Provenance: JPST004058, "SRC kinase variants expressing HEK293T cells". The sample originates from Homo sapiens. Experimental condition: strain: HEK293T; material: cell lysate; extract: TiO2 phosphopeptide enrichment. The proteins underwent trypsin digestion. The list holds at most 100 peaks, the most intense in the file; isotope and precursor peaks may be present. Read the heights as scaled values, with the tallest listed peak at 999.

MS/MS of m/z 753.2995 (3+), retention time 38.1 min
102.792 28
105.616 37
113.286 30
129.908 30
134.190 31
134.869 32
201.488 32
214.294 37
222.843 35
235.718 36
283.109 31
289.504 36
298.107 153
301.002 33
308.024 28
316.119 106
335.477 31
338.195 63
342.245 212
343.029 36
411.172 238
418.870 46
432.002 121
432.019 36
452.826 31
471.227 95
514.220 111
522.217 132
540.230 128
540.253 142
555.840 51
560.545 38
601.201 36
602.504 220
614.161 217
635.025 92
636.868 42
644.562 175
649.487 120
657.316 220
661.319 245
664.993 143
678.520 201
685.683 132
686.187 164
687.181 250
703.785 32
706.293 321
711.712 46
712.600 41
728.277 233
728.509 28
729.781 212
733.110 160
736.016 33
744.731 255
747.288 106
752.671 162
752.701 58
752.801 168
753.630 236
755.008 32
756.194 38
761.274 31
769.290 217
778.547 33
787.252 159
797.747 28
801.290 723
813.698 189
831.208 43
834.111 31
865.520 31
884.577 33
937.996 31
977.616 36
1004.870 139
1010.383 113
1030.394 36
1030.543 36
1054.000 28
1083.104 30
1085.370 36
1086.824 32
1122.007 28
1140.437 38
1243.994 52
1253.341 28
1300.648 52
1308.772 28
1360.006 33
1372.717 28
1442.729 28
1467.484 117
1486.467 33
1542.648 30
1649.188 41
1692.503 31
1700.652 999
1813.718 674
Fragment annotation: 1010.383 [y6]; 801.290 [y11²⁺]; 1700.652 [y12]; 1813.718 [y13]; 316.119 [b3]; 657.316 [b6]; 769.290 [y11-CH4SO²⁺]; 298.107 [b3-H2O]; 540.230 [b5-H2O]; 1030.394 [b9-H2O]; 747.288 [precursor-H2O³⁺]
Call: EGEELVM[Oxidation]DEEAY[Phospho]VLY[Phospho]HR (fairly confident)
Modifications: oxidation on M7, phosphorylation on Y12 and phosphorylation on Y15
Molecular formula: C91H138N22O39P2S
Calculated monoisotopic mass: 2256.8687 Da
Error: +3.5 ppm
Bond coverage: 5 of 16
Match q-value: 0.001
Neutral mass: 2256.877 Da
Order not fixed by the main ion series: E1-E3, M7-A11, Y12-R17